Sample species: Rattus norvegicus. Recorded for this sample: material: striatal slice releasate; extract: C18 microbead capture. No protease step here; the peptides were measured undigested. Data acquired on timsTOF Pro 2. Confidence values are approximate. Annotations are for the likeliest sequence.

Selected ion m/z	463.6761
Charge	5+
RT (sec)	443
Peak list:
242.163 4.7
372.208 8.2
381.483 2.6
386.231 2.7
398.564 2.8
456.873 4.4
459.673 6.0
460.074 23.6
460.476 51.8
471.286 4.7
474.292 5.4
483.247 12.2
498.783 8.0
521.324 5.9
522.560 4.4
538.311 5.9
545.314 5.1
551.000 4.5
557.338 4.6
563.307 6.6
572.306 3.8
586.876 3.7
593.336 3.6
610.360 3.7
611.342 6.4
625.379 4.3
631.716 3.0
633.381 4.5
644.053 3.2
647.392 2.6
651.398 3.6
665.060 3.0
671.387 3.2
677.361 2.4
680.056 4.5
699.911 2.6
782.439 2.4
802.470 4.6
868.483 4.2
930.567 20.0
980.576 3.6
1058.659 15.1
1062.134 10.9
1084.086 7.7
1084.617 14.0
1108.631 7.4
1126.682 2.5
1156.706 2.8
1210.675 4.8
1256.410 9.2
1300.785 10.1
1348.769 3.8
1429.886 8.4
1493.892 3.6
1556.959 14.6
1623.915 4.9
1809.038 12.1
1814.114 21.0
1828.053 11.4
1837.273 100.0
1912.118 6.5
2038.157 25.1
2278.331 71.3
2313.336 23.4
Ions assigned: y6 (802.470), y7 (930.567), y8 (1058.659), y10 (1300.785), y12 (1556.959), y14 (1814.114), b3 (386.231), b9²⁺ (572.306), b17²⁺ (1084.617), y3-NH3 (372.208), y8-NH3²⁺ (521.324), y15-NH3 (1912.118), b4-H2O (483.247), b5-H2O (611.342), b7-H2O (868.483), b8-H2O²⁺ (498.783), b9-H2O²⁺ (563.307), b13-H2O (1623.915), b16-NH3 (2038.157), precursor-H2O⁵⁺ (460.074)
Proposed peptide: EKKDKEKKEIKKERKELK
Match confidence: 0.99
Mods: none
Cleavages seen: 9 of 17
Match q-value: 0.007
Order not fixed by the main ion series: E1-K3, K5-E6, E13-L17